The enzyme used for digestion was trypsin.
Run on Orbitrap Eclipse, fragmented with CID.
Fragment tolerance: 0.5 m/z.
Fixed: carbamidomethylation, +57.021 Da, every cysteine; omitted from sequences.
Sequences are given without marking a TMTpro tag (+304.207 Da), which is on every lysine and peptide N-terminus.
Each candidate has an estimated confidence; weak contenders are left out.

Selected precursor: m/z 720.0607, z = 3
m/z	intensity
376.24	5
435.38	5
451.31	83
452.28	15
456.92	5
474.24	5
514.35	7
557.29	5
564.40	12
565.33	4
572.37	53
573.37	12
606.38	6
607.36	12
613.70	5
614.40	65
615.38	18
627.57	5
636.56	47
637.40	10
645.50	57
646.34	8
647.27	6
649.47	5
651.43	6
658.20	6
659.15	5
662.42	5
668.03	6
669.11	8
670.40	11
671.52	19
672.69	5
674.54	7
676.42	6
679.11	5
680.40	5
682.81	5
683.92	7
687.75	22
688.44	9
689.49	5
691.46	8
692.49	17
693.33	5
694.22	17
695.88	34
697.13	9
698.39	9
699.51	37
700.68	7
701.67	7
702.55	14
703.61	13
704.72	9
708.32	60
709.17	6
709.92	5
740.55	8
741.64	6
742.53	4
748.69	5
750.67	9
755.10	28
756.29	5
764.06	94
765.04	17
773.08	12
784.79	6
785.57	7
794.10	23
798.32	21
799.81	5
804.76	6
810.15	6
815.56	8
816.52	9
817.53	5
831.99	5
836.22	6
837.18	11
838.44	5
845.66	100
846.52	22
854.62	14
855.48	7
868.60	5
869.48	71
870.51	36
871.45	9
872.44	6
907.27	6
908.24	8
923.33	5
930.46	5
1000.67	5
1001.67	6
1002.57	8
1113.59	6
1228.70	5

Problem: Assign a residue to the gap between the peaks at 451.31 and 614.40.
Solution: gap=163.09; residue=tyrosine (Y); residue mass=163.06

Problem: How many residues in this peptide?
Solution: A total of 14 residues.

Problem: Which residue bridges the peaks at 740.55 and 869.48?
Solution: They sit 128.93 apart, and that matches glutamate (E) (residue mass 129.04).

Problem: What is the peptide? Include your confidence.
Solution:
* APVPAEPFDNTTYK (secure)

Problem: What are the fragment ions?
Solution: 451.31 y_1, 614.40 y_2, 816.52 y_4, 930.46 y_5, 645.50 y_8 2+, 794.10 y_11 2+, 376.24 b_1, 572.37 b_3, 740.55 b_5, 869.48 b_6, 1113.59 b_8, 1228.70 b_9, 773.08 b_12 2+, 854.62 b_13 2+, 698.39 y_3-NH3, 651.43 b_4-H2O, 764.06 b_12-H2O 2+, 845.66 b_13-H2O 2+, 452.28 y_1 iso1, 573.37 b_3 iso1, 615.38 y_2 iso1, 817.53 y_4 iso1, 870.51 b_6 iso1

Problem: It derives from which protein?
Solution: NADH dehydrogenase [ubiquinone] flavoprotein 3, mitochondrial (NDUFV3, P56181), residues 59 to 72.

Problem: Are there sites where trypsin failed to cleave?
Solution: No site was missed.

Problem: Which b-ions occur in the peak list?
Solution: b1, b3, b5, b6, b8, b9, b12 and b13.